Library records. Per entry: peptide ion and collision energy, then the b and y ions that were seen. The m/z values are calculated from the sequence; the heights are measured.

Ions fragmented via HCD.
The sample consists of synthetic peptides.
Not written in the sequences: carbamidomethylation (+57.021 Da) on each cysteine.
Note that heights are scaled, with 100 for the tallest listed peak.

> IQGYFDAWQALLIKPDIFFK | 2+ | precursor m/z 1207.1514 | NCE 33
1618.936[8] <y13> | 1432.856[9] <y12>
1304.798[23] <y11> | 1233.760[18] <y10>
1180.542[7] <b10> | 1120.677[28] <y9>
1109.505[3] <b9> | 1007.592[25] <y8>
981.446[8] <b8> | 894.508[63] <y7>
795.367[7] <b7> | 766.413[100] <y6>
669.361[2] <y5> | 554.334[23] <y4>
462.235[6] <b4> | 441.250[20] <y3>
299.171[32] <b3> | 294.181[23] <y2>
242.150[31] <b2> | 147.113[11] <y1>

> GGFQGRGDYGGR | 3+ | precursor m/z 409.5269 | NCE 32
938.411[1] <b9> | 775.348[2] <b8>
624.274[11] <y6> | 603.300[1] <b6>
585.276[2] <y11++> | 567.252[3] <y5>
556.765[23] <y10++> | 498.220[1] <b10++>
483.231[100] <y9++> | 452.225[37] <y4>
447.199[1] <b5> | 419.202[84] <y8++>
390.691[3] <y7++> | 390.177[1] <b4>
289.162[13] <y3> | 262.119[3] <b3>
232.140[3] <y2> | 226.616[1] <y4++>
175.119[7] <y1> | 145.085[1] <y3++>
115.050[5] <b2>

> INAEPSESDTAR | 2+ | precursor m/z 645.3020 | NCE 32
1176.513[3] <y11> | 1062.470[18] <y10>
1044.448[1] <b10> | 991.433[9] <y9>
862.390[100] <y8> | 765.337[6] <y7>
678.305[3] <y6> | 549.263[7] <y5>
525.267[1] <b5> | 496.220[1] <y9++>
462.231[1] <y4> | 431.699[13] <y8++>
428.214[6] <b4> | 347.204[7] <y3>
299.171[27] <b3> | 246.156[1] <y2>
228.134[35] <b2> | 175.119[2] <y1>

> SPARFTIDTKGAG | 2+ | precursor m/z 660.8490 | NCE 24
1117.600[1] <b10> | 989.505[3] <b9>
909.468[1] <y9> | 888.457[5] <b8>
773.430[2] <b7> | 661.352[100] <y7>
623.333[7] <b12++> | 617.333[1] <y12++>
587.814[3] <b11++> | 559.304[3] <b10++>
559.299[3] <b5> | 548.267[1] <y6>
495.256[1] <b9++> | 444.732[1] <b8++>
433.241[4] <y5> | 412.230[1] <b4>
332.193[1] <y4> | 204.098[1] <y3>
185.092[1] <b2>

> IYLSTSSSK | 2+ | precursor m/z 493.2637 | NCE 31
872.436[38] <y8> | 709.373[100] <y7>
596.289[47] <y6> | 509.257[16] <y5>
436.722[1] <y8++> | 408.209[9] <y4>
390.239[1] <b3> | 321.177[8] <y3>
277.155[33] <b2> | 234.145[5] <y2>
147.113[2] <y1>

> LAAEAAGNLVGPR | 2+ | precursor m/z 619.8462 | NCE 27
1125.601[9] <y12> | 1054.564[46] <y11>
983.527[34] <y10> | 910.499[4] <b10>
854.484[95] <y9> | 811.431[7] <b9>
783.447[100] <y8> | 712.410[95] <y7>
655.389[15] <y6> | 563.304[4] <y12++>
541.346[9] <y5> | 527.786[13] <y11++>
527.282[15] <b6> | 492.267[4] <y10++>
456.245[15] <b5> | 428.262[33] <y4>
427.746[5] <y9++> | 385.208[26] <b4>
329.193[57] <y3> | 272.172[9] <y2>
256.166[39] <b3> | 185.128[54] <b2>
175.119[5] <y1>

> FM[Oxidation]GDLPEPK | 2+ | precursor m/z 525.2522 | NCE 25
902.429[12] <y8> | 806.339[9] <b7>
755.393[100] <y7> | 698.372[4] <y6>
677.296[1] <b6> | 583.345[17] <y5>
580.244[9] <b5> | 470.261[24] <y4>
467.159[8] <b4> | 451.718[22] <y8++>
373.208[2] <y3> | 352.133[3] <b3>
295.111[31] <b2> | 292.176[1] <y5++>
244.166[39] <y2> | 147.113[2] <y1>

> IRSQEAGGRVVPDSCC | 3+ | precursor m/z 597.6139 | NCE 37
806.897[6] <b15++> | 799.406[2] <b8>
726.881[19] <b14++> | 685.363[2] <b6>
683.365[100] <b13++> | 638.191[9] <y5>
625.852[3] <b12++> | 614.326[7] <b5>
577.325[41] <b11++> | 527.791[19] <b10++>
485.283[3] <b4> | 478.257[34] <b9++>
426.111[2] <y3> | 357.224[1] <b3>
339.079[16] <y2> | 270.192[4] <b2>
179.048[72] <y1>

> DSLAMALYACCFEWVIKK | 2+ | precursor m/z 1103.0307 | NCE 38
1687.833[3] <y13> | 1616.796[3] <y12>
1503.712[16] <y11> | 1340.649[23] <y10>
1269.612[12] <y9> | 1109.581[8] <y8>
949.551[8] <y7> | 802.482[10] <y6>
702.349[7] <b7> | 673.440[30] <y5>
635.310[2] <y9++> | 589.265[37] <b6>
518.228[23] <b5> | 487.360[26] <y4>
388.292[25] <y3> | 387.187[100] <b4>
316.150[98] <b3> | 275.208[39] <y2>
203.066[23] <b2> | 147.113[15] <y1>

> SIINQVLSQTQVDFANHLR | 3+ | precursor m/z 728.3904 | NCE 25
1528.787[3] <y13> | 1415.703[5] <y12>
1328.671[2] <y11> | 1200.612[5] <y10>
1099.564[4] <y9> | 1048.566[1] <y18++>
992.024[51] <y17++> | 971.506[9] <y8>
935.482[87] <y16++> | 878.460[34] <y15++>
872.437[14] <y7> | 855.493[1] <b8>
814.431[68] <y14++> | 768.461[3] <b7>
764.897[100] <y13++> | 757.410[10] <y6>
708.355[52] <y12++> | 664.839[9] <y11++>
655.377[9] <b6> | 610.342[6] <y5>
600.810[8] <y10++> | 556.309[10] <b5>
550.286[2] <y9++> | 486.257[2] <y8++>
436.722[1] <y7++> | 428.250[7] <b4>
425.262[3] <y3> | 379.209[3] <y6++>
314.207[14] <b3> | 305.675[1] <y5++>
288.203[3] <y2> | 201.123[49] <b2>
175.119[4] <y1>